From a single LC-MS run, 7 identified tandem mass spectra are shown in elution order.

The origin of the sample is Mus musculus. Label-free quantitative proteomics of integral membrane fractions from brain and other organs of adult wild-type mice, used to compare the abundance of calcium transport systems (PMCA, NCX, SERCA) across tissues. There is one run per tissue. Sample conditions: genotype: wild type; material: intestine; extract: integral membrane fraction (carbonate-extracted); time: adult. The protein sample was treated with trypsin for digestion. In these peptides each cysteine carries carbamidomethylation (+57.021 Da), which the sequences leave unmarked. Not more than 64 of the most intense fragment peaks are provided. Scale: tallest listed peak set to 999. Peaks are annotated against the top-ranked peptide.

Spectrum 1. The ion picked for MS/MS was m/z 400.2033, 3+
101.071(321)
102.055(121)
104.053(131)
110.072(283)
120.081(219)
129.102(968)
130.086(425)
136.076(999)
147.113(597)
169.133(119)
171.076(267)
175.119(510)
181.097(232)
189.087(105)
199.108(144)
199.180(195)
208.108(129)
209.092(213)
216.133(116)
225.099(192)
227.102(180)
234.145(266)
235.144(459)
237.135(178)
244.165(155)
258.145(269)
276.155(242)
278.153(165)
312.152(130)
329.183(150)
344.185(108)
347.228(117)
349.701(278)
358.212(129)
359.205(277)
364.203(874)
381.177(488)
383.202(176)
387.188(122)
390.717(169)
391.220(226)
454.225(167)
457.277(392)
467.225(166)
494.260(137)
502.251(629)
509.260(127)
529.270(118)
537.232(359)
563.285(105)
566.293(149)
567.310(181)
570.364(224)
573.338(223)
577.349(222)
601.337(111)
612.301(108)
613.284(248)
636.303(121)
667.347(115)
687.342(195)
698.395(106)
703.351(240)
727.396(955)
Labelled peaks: y_1 = 175.119, y_3 = 467.225, y_4 = 566.293, y_5 = 703.351, immonium E = 102.055, immonium H = 110.072, immonium Y = 136.076
Putative peptide: TGSHIHVYER
Conf.: probable
Next best: none in contention

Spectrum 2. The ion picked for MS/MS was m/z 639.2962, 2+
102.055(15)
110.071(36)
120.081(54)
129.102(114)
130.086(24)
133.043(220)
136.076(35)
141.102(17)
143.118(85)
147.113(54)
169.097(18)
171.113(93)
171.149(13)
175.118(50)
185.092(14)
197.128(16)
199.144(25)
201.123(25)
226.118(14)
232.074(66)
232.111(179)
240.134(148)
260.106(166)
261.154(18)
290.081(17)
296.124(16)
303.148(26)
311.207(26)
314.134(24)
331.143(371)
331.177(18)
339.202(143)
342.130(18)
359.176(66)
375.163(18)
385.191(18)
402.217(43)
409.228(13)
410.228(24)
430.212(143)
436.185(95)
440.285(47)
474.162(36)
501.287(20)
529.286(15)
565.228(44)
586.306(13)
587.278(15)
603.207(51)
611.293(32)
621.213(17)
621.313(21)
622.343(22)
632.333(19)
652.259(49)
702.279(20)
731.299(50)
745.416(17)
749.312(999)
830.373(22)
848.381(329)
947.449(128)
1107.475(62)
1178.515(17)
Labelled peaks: y_1 = 147.113, y_3 = 436.185, y_4 = 565.228, y_5 = 652.259, y_6 = 749.312, y_6++ = 375.163, y_7 = 848.381, y_8 = 947.449, y_9 = 1107.475, y_10 = 1178.515, b_2 = 171.113, b_3 = 331.143, b_4 = 430.212, y_1-H2O = 129.102, y_1-NH3 = 130.086, y_6-H2O = 731.299, y_7-H2O = 830.373, a_2 = 143.118, a_3 = 303.148, a_4 = 402.217, internal-VV-CO = 171.149, internal-PS = 185.092, internal-VP = 197.128, internal-VV = 199.144, internal-AC = 232.074, internal-CV-CO = 232.111, internal-CV = 260.106, internal-EC = 290.081, internal-PSE-H2O = 296.124, internal-PSE = 314.134, internal-CVV = 359.176, internal-PSEC = 474.162, internal-PSECE = 603.207, immonium E = 102.055, immonium C(cam) = 133.043
Putative peptide: VACVVPSECEK
Conf.: confident
Next best: none in contention

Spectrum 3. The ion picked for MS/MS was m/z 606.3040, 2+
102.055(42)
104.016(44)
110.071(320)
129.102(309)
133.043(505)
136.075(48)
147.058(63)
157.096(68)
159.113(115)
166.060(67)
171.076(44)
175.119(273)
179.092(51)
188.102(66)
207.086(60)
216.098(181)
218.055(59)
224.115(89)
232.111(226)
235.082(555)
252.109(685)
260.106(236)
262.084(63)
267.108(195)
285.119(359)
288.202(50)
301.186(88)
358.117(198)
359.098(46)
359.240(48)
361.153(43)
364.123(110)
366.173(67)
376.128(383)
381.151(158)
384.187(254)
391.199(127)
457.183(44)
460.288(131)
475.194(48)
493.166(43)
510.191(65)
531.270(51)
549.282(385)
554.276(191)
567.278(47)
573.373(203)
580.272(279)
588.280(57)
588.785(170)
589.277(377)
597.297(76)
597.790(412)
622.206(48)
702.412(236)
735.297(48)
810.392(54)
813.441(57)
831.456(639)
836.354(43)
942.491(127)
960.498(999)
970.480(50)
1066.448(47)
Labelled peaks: y_1 = 175.119, y_2 = 288.202, y_3 = 359.240, y_4 = 460.288, y_5 = 573.373, y_6 = 702.412, y_7 = 831.456, y_8 = 960.498, y_9++ = 549.282, b_2 = 252.109, b_3 = 381.151, b_4 = 510.191, y_7-H2O = 813.441, y_8-H2O = 942.491, b_2-NH3 = 235.082, b_3-NH3 = 364.123, b_4-NH3 = 493.166, b_5-NH3 = 622.206, b_6-NH3 = 735.297, a_2 = 224.115, precursor-H2O++ = 597.297, precursor-NH3++ = 597.790, internal-HE = 267.108, immonium E = 102.055, immonium H = 110.071
Putative peptide: NHEEEITALR
Conf.: confident
Next best: none in contention

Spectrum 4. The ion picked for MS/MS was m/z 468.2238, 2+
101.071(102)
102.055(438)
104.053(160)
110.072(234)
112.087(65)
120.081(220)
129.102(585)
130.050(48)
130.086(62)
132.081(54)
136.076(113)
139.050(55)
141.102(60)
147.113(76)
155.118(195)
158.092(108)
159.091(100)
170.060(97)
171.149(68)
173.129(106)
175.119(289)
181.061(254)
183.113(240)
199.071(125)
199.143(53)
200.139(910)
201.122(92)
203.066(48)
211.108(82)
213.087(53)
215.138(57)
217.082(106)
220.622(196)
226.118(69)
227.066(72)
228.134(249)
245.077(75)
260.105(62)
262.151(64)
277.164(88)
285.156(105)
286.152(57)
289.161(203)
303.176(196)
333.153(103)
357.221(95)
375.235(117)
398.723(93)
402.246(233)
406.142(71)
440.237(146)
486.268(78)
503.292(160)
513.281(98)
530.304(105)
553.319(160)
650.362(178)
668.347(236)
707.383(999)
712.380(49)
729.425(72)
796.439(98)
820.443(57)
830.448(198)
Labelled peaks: y_1 = 175.119, y_3 = 289.161, y_4 = 402.246, y_5 = 530.304, b_3 = 406.142, y_1-NH3 = 158.092, y_5-NH3 = 513.281, immonium Q = 101.071, immonium M = 104.053, immonium R-NH3 = 112.087, immonium Y = 136.076
Putative peptide: [Gln->pyro-Glu]-QYMQLGGR
Conf.: probable
Next best: none in contention
Probably co-isolated: EDESIRPFKVETSDEEIKDLHQR (6+, m/z 467.57): b_2 = 245.077, y_2 = 303.176, y_3 = 440.237, y_4 = 553.319, y_5 = 668.347, y_6 = 796.439

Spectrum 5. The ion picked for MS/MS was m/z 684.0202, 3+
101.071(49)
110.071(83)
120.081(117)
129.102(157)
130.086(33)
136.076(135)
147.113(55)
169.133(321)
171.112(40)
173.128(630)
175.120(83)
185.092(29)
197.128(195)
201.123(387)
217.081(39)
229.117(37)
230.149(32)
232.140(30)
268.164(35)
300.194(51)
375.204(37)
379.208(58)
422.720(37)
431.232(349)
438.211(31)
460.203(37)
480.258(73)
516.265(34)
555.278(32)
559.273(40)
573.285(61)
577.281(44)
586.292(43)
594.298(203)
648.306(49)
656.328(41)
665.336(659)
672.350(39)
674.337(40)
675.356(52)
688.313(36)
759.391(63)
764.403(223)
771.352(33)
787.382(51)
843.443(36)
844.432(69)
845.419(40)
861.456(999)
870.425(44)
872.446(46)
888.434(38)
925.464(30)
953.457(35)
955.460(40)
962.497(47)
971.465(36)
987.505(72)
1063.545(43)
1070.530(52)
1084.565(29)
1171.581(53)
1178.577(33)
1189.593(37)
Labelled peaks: y_1 = 175.120, y_2 = 232.140, y_3 = 379.208, y_4 = 480.258, y_5 = 594.298, y_6 = 665.336, y_7 = 764.403, y_8 = 861.456, y_8++ = 431.232, y_9 = 962.497, y_10 = 1063.545, y_11 = 1178.577, y_17++ = 925.464, b_2 = 201.123, b_3 = 300.194, b_5 = 516.265, b_7 = 759.391, b_9 = 987.505, b_11 = 1189.593, y_6-NH3 = 648.306, y_8-H2O = 843.443, y_8-NH3 = 844.432, y_8-NH3++ = 422.720, b_10-H2O = 1070.530, b_11-H2O = 1171.581, b_11-H2O++ = 586.292, a_2 = 173.128, internal-PV-CO = 169.133, internal-VA = 171.112, internal-PV = 197.128, internal-DT = 217.081, internal-DI = 229.117, internal-TK = 230.149, internal-PVA = 268.164, internal-DTKD = 460.203, immonium F = 120.081
Putative peptide: SLVDTKDIDTTPVANTFGR
Conf.: confident
Next best: none in contention

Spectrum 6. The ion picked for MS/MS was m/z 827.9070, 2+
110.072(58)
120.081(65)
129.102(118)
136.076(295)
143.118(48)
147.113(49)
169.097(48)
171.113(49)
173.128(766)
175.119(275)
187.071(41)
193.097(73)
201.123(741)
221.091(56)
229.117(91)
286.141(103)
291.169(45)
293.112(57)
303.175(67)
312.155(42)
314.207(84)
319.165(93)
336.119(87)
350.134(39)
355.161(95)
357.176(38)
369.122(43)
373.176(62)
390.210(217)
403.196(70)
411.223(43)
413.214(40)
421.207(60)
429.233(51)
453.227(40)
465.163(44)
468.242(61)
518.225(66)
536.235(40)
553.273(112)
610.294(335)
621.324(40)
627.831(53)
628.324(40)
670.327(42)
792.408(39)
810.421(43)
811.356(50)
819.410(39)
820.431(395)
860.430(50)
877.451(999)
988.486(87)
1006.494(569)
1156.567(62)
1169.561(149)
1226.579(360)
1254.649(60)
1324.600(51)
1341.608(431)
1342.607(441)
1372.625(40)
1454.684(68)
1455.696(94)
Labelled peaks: y_1 = 175.119, y_2 = 303.175, y_3 = 390.210, y_4 = 553.273, y_5 = 610.294, y_7 = 820.431, y_8 = 877.451, y_9 = 1006.494, y_10 = 1169.561, y_11 = 1226.579, y_12 = 1341.608, y_13 = 1454.684, b_2 = 201.123, b_3 = 314.207, b_4 = 429.233, y_8-NH3 = 860.430, y_9-H2O = 988.486, b_4-H2O = 411.223, b_5-H2O = 468.242, a_2 = 173.128, internal-LG-CO = 143.118, internal-LG = 171.113, internal-EG = 187.071, internal-GY-CO = 193.097, internal-GY = 221.091, internal-ID = 229.117, internal-IDG = 286.141, internal-YE = 293.112, internal-DGY = 336.119, internal-GYE = 350.134, internal-LGYS = 421.207, internal-DGYE = 465.163, immonium Y = 136.076, y_12 isotope = 1342.607, y_13 isotope = 1455.696
Putative peptide: SLIDGYEGPLGYSQR
Conf.: confident
Next best: none in contention

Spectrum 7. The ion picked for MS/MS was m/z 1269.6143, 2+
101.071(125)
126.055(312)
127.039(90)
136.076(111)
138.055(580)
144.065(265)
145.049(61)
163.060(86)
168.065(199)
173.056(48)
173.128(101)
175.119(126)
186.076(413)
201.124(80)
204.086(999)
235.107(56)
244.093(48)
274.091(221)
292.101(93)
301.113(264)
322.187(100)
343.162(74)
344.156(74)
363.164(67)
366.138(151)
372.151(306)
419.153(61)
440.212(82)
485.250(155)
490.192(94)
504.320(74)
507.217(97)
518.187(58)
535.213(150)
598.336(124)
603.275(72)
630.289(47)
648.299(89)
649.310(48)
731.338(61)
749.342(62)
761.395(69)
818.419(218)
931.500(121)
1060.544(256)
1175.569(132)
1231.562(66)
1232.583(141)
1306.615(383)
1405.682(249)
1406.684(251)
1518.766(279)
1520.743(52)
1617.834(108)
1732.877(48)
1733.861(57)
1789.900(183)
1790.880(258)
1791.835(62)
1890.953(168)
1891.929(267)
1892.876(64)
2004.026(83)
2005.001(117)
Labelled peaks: y_1 = 175.119, y_2 = 322.187, y_3 = 485.250, y_4 = 598.336, y_5 = 761.395, y_6 = 818.419, y_7 = 931.500, y_8 = 1060.544, y_9 = 1175.569, y_10 = 1306.615, y_11 = 1405.682, y_12 = 1518.766, y_13 = 1617.834, y_14 = 1732.877, y_15 = 1789.900, y_17 = 2004.026, b_2 = 173.056, b_3 = 301.113, b_4 = 372.151, b_5 = 535.213, b_6 = 648.299, b_7 = 749.342, y_21-NH3++ = 1232.583, b_5-NH3 = 518.187, b_6-H2O = 630.289, b_7-H2O = 731.338, a_4 = 344.156, a_5 = 507.217, internal-AY = 235.107, internal-DQ = 244.093, internal-QAY = 363.164, immonium Q = 101.071, immonium Y = 136.076, y_11 isotope = 1406.684
Putative peptide: GDQAYLTGDVLVMDELGYLYFR
Conf.: confident
Next best: none in contention